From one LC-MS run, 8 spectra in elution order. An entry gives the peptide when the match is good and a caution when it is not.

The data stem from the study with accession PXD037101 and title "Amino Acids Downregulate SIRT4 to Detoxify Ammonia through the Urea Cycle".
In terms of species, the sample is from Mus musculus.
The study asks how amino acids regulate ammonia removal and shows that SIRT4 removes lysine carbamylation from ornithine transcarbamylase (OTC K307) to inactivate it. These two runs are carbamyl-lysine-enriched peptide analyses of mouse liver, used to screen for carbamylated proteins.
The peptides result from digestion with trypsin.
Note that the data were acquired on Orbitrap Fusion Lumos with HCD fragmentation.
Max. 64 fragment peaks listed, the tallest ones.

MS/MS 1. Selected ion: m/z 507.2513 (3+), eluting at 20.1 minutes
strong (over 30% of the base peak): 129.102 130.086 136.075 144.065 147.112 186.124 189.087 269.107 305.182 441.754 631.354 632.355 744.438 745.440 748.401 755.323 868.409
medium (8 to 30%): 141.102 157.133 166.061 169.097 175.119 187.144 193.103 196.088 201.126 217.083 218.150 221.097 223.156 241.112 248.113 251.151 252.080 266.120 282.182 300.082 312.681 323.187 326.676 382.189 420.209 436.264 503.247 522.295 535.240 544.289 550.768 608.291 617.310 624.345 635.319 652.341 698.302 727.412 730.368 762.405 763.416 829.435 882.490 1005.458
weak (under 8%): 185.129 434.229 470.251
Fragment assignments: 147.112 (y1), 218.150 (y2), 305.182 (y3), 420.209 (y4), 535.240 (y5), 698.302 (y6), 755.323 (y7), 868.409 (y8), 1005.458 (y9), 217.083 (b2), 652.341 (b5), 326.676 (b5 2+), 550.768 (b9 2+), 608.291 (b10 2+), 129.102 (y1-H2O), 130.086 (y1-NH3), 201.126 (y2-NH3), 635.319 (b5-NH3), 748.401 (b6-NH3), 189.087 (a2), 624.345 (a5), 136.075 (imm Y)
ID: DTIK(+57.02)HIGYDDSAK
Assignment confidence: 70%
Could also be: other [30%]

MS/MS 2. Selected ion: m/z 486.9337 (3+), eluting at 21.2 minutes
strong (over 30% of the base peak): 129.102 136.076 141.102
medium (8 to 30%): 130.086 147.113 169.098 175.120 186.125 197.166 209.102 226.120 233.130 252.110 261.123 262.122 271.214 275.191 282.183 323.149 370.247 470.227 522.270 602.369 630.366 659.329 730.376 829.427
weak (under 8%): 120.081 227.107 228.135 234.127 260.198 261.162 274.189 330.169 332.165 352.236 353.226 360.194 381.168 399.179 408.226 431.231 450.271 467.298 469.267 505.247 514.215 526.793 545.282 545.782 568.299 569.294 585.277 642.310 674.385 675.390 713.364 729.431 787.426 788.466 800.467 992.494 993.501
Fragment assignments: 147.113 (y1), 408.226 (y3), 522.270 (y4), 659.329 (y5), 330.169 (y5 2+), 730.376 (y6), 829.427 (y7), 992.494 (y8), 545.282 (y9 2+), 370.247 (b3), 467.298 (b4), 630.366 (b5), 729.431 (b6), 800.467 (b7), 469.267 (b8 2+), 129.102 (y1-H2O), 130.086 (y1-NH3), 505.247 (y4-NH3), 642.310 (y5-NH3), 282.183 (b2-NH3), 141.102 (b2-H2O 2+), 352.236 (b3-H2O), 450.271 (b4-NH3), 271.214 (a2), 602.369 (a5), 169.098 (internal-AP), 209.102 (internal-AH), 233.130 (internal-PY-CO), 234.127 (internal-NF-CO), 252.110 (internal-HN), 261.123 (internal-PY), 262.122 (internal-NF), 323.149 (internal-AHN), 332.165 (internal-APY), 360.194 (internal-PYV), 399.179 (internal-HNF), 431.231 (internal-APYV), 120.081 (imm F), 136.076 (imm Y), 545.782 (y9 2+ isotope), 993.501 (y8 isotope)
ID: K(+57.02)IAPYVAHNFNK
Assignment confidence: 65%
Could also be: (+57.02)-KIAPYVAHNFNK [25%]

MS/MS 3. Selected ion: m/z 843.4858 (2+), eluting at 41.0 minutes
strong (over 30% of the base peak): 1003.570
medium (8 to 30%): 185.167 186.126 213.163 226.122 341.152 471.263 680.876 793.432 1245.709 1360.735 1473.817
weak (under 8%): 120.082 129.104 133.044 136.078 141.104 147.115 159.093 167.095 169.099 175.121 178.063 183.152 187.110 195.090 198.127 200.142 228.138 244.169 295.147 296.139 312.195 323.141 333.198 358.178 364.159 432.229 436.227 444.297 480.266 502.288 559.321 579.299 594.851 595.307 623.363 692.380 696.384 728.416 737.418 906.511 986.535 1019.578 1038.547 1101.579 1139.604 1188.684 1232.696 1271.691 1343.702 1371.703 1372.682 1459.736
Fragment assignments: -
ID: not identified

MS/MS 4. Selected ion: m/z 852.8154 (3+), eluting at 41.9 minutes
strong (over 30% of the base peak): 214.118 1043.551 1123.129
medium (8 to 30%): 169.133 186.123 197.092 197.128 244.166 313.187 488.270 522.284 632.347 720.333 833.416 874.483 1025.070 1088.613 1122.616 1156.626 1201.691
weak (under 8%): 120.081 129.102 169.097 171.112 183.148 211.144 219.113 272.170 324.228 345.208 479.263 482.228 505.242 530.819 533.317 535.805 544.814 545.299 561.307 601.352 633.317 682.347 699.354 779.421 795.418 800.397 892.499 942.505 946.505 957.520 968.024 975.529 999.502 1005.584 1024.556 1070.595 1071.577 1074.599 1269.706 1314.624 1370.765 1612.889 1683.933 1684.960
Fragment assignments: 244.166 (y2), 345.208 (y3), 505.242 (y4), 720.333 (y6), 833.416 (y7), 946.505 (y8), 1043.551 (y9), 522.284 (y9 2+), 1156.626 (y10), 1269.706 (y11), 1370.765 (y12), 1612.889 (y14), 1683.933 (y15), 968.024 (y18 2+), 1024.556 (y19 2+), 1122.616 (y21 2+), 214.118 (b2), 313.187 (b3), 129.102 (y1-H2O), 197.092 (b2-NH3), 186.123 (a2), 169.133 (internal-VP-CO), 171.112 (internal-IG), 183.148 (internal-IP-CO), 197.128 (internal-VP), 211.144 (internal-IP), 324.228 (internal-IIP)
ID: VNVPVIGGHAGK(+57.02)TIIPLISQC(+57.02)TPK
Assignment confidence: 70%
Could also be: other [30%]

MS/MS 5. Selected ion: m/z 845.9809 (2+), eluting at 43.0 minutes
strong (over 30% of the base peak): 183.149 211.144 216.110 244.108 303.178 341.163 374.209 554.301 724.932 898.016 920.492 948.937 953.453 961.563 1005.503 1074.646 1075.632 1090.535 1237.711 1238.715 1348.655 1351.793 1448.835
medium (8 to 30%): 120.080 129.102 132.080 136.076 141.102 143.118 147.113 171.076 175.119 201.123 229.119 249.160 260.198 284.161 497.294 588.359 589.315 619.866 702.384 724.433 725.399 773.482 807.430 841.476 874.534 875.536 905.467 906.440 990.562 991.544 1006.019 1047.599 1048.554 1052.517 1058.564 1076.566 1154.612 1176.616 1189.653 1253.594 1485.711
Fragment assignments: 147.113 (y1), 260.198 (y2), 773.482 (y6), 874.534 (y7), 961.563 (y8), 1074.646 (y9), 1237.711 (y10), 724.433 (y12 2+), 244.108 (b2), 341.163 (b3), 129.102 (y1-H2O), 216.110 (a2), 374.209 (internal-PLY), 136.076 (imm Y), 875.536 (y7 isotope)
ID: GWPLYLSTK(+57.02)NTILK
Assignment confidence: 70%
Could also be: other [30%]

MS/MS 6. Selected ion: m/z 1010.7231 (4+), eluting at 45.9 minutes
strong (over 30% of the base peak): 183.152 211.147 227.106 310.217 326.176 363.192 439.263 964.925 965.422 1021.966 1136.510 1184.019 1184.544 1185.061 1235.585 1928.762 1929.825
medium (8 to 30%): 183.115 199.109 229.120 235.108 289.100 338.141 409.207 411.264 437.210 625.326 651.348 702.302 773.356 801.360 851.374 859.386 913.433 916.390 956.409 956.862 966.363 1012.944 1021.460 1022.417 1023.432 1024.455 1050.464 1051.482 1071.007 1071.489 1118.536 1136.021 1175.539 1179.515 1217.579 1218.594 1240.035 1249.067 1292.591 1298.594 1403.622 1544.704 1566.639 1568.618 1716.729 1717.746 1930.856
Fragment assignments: 363.192 (y3), 625.326 (y5), 1050.464 (y8), 1179.515 (y9), 1292.591 (y10), 1544.704 (y12), 1716.729 (y14), 916.390 (y15 2+), 964.925 (y16 2+), 1021.460 (y17 2+), 1071.007 (y18 2+), 1184.019 (y20 2+), 235.108 (b2), 851.374 (b7), 1023.432 (b9), 1136.510 (b10), 1235.585 (b11), 1298.594 (b34 3+), 956.409 (y16-NH3 2+), 1012.944 (y17-NH3 2+), 1175.539 (y20-NH3 2+), 1240.035 (y21-NH3 2+), 1217.579 (b11-H2O), 310.217 (internal-LVP), 965.422 (y16 2+ isotope), 1021.966 (y17 2+ isotope), 1717.746 (y14 isotope)
ID: YASIC(+57.02)QQN(+0.98)GLVPIVEPEVLPDGDHDLEHC(+57.02)QYVSEK
Assignment confidence: 85%
Could also be: other [15%]
PTMs: carbamidomethylation on C5, deamidation on N8 and carbamidomethylation on C29
Chemical formula: C175H267N45O61S2
Precursor mass error: +0.4 ppm

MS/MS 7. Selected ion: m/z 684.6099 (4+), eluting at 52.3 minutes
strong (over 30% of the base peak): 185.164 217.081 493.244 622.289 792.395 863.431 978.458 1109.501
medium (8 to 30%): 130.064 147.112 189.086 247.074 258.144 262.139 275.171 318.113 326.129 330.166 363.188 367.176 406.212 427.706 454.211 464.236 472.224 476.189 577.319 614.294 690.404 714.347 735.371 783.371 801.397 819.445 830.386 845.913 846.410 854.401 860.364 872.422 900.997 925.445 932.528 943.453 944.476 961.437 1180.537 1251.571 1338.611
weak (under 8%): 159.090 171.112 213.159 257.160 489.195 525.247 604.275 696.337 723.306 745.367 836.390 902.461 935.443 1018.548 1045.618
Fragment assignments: 147.112 (y1), 262.139 (y2), 363.188 (y3), 464.236 (y4), 577.319 (y5), 690.404 (y6), 819.445 (y7), 932.528 (y8), 1045.618 (y9), 900.997 (y15 2+), 213.159 (b2), 935.443 (b8), 845.913 (b14 2+), 902.461 (b15 2+), 185.164 (a2), 326.129 (internal-GMH), 489.195 (internal-GMHY), 846.410 (b14 2+ isotope)
ID: VIGMHYFSPVDK(+57.02)MQLLEIITTDK
Assignment confidence: 70%
Could also be: other [30%]

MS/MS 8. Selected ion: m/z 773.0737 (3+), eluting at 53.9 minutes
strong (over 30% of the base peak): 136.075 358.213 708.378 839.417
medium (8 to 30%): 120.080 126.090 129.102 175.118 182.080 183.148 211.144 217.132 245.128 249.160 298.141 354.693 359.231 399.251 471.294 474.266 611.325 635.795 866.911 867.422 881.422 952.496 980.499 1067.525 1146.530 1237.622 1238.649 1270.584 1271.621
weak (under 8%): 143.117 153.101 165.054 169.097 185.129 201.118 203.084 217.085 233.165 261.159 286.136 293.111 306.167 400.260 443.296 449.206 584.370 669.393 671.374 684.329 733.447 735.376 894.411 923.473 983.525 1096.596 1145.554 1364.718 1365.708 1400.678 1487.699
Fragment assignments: 175.118 (y1), 474.266 (y4), 611.325 (y5), 306.167 (y5 2+), 708.378 (y6), 354.693 (y6 2+), 839.417 (y7), 952.496 (y8), 1067.525 (y9), 867.422 (y15 2+), 980.499 (y17 2+), 735.376 (y19 3+), 211.144 (b2), 358.213 (b3), 471.294 (b4), 584.370 (b5), 1365.708 (b12), 183.148 (a2), 185.129 (internal-LA), 217.132 (internal-PF-CO), 233.165 (internal-FL-CO), 245.128 (internal-PF), 261.159 (internal-FL), 120.080 (imm F), 136.075 (imm Y)
ID: IPFLLSGTSYK(+43.01)DLMPHDLAR
Assignment confidence: 85%
Could also be: other [15%]
PTMs: carbamylation on K11
Chemical formula: C105H165N27O30S
Precursor mass error: +2.4 ppm